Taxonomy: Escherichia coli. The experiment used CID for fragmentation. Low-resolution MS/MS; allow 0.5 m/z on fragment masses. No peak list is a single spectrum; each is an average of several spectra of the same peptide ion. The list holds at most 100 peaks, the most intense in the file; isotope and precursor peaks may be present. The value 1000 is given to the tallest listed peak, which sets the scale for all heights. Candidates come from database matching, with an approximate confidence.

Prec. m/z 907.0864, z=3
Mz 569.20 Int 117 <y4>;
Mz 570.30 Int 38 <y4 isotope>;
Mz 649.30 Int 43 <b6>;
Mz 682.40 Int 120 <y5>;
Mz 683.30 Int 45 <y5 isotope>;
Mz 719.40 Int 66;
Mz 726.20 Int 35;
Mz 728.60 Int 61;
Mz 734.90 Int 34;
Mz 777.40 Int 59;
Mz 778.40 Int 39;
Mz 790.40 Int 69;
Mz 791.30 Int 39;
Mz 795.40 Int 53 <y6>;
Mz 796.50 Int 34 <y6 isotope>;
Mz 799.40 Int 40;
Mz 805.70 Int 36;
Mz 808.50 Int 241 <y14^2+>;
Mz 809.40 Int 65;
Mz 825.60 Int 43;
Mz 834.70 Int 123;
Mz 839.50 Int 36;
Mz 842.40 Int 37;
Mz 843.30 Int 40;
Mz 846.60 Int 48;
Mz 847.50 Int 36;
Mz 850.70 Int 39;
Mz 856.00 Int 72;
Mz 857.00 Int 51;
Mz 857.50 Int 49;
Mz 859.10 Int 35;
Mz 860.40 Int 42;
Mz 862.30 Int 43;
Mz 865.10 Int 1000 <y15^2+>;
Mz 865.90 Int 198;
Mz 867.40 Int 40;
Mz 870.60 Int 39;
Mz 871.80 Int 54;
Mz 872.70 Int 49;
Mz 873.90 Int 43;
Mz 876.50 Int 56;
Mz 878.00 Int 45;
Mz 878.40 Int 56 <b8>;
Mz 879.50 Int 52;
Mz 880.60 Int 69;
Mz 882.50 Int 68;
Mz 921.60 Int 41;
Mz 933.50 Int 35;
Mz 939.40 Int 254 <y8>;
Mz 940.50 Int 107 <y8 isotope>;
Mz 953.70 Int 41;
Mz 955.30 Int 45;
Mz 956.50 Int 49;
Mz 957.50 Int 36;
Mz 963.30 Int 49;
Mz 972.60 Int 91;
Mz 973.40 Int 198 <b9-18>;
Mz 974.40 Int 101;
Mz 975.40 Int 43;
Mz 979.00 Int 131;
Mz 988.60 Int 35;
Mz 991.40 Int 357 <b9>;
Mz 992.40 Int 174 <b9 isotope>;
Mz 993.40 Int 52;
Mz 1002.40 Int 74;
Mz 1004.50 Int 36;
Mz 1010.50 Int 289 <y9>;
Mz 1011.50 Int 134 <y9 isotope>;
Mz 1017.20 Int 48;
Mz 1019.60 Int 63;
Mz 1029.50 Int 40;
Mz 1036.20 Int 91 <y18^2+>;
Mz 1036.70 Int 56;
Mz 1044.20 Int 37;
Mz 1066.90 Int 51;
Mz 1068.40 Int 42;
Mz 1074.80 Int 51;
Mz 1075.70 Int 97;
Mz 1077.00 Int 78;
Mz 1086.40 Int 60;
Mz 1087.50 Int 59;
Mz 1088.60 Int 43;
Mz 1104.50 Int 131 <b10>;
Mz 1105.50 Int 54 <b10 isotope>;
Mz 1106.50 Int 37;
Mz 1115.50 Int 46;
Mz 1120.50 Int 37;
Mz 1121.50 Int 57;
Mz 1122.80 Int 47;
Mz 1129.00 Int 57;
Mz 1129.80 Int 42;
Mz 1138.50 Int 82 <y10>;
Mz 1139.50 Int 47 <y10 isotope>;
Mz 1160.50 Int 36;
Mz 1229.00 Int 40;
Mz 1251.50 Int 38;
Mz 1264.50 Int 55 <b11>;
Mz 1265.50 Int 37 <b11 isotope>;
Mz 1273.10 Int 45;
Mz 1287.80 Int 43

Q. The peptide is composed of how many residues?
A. The peptide has 24 residues.

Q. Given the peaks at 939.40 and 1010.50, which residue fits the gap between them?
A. The peaks are 71.10 apart, matching alanine (A) with residue mass 71.04.

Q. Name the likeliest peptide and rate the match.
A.
* SDLM[Oxidation]GEQTILC[Carbamidomethyl]GM[Oxidation]LQAGSLLC[Carbamidomethyl]FDK, 99%